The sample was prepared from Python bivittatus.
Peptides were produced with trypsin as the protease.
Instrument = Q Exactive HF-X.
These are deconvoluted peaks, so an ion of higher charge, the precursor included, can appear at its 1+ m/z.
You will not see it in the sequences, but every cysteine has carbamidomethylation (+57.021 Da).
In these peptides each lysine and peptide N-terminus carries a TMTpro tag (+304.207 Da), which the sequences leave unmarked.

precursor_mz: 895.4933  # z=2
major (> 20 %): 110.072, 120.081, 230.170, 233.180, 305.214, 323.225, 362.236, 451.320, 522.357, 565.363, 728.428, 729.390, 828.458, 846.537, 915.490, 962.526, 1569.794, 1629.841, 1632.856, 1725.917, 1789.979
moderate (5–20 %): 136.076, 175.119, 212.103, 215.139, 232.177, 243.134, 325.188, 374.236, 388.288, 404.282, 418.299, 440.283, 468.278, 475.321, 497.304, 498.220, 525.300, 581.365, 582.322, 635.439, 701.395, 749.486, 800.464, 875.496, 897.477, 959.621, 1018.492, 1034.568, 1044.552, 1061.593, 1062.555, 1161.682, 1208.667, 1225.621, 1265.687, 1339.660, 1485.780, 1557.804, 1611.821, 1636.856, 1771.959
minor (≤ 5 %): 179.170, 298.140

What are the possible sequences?
1. GYGFVSFYNK | 99%

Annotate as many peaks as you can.
120.081 → imm F
136.076 → imm Y
305.214 → intact tag
362.236 → b1
451.320 → y1
497.304 → a2
525.300 → b2
565.363 → y2
582.322 → b3
701.395 → a4
728.428 → y3
729.390 → b4
800.464 → a5
828.458 → b5
875.496 → y4
897.477 → b6-H2O
915.490 → b6
962.526 → y5
1034.568 → a7
1044.552 → b7-H2O
1061.593 → y6
1062.555 → b7
1208.667 → y7
1225.621 → b8
1265.687 → y8
1339.660 → b9
1789.979 → parent

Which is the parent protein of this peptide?
Nucleolysin TIAR (TIAL1, A0A9F2WG32), residues 155 to 164.

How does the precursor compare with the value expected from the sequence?
Theoretical m/z 895.4921; mass error +1.4 ppm.